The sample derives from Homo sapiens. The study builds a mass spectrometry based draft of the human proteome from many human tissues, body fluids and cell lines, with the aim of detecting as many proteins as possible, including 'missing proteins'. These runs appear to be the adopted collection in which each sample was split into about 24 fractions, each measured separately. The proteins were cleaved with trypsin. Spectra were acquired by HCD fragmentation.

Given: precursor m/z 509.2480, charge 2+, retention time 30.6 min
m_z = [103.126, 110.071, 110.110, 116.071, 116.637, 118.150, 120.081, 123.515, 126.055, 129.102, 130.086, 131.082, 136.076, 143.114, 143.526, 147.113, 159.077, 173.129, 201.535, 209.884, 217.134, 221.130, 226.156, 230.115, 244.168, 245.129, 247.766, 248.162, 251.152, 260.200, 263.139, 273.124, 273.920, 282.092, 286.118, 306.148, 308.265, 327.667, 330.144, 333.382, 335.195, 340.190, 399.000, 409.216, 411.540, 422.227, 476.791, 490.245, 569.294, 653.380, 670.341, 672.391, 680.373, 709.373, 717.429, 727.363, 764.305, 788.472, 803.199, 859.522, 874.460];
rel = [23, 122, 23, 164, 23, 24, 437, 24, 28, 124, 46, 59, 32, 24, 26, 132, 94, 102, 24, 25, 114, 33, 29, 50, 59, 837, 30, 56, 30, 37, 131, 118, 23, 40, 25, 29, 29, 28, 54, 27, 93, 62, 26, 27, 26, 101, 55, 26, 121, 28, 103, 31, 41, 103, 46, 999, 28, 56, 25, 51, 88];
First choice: (ac)-TFGTFSSTK (secure)
Modifications: acetylation on the N-terminus
Error: -0.0 ppm
Explained intensity: 52%
Bond coverage: 7 of 8
Protein: Semaphorin-3B (SEMA3B, Q13214)
Protein positions: 384-392
Organism: Homo sapiens
Stretches of unproven order: T1-F2
Ion assignments:
116.07 → a1
120.08 → immonium F
129.10 → y1-H2O
130.09 → y1-NH3
131.08 → GT-CO internal
147.11 → y1
159.08 → GT internal
248.16 → y2
263.14 → a2
273.12 → b2-H2O
330.14 → b3-H2O
335.20 → y3
422.23 → y4
569.29 → y5
670.34 → y6
727.36 → y7